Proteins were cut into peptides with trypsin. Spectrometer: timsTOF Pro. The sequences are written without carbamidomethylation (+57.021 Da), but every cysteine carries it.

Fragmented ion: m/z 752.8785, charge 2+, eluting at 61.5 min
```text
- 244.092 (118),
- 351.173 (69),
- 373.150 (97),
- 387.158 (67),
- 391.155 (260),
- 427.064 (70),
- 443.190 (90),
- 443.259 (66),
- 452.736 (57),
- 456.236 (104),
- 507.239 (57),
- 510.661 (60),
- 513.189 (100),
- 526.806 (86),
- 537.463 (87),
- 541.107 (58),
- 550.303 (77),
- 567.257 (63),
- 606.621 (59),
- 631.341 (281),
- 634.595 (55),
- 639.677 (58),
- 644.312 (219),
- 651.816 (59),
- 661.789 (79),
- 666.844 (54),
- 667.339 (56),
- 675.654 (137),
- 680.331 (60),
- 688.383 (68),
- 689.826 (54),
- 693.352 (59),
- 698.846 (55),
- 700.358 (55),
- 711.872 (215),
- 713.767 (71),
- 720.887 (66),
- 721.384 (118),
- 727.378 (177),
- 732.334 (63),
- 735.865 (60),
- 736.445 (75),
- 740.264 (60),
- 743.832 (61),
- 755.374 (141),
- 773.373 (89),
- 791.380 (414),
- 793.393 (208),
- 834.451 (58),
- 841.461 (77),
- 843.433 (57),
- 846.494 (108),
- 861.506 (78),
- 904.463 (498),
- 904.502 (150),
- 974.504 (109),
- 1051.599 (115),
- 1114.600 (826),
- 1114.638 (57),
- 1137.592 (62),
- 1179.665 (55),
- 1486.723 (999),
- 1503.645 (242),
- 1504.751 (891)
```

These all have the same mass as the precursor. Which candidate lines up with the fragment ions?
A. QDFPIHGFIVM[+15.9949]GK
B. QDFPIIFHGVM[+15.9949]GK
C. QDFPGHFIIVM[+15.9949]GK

QDFPIIFHGVM[+15.9949]GK, candidate B. Count the b and y ions that match: 7 for A, 9 for B and 5 for C.

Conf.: very strong
Marked peaks: 1504.751 -> precursor | 1114.600 -> y10 | 904.463 -> y8 | 791.380 -> y7 | 631.341 -> y11++ | 391.155 -> b3 | 644.312 -> y6 | 727.378 -> y7-CH4SO | 244.092 -> b2 | 373.150 -> b3-H2O | 351.173 -> y3 | 443.259 -> y5-CH4SO | 680.331 -> y12-NH3++ | 452.736 -> y8++ | 843.433 -> b7-H2O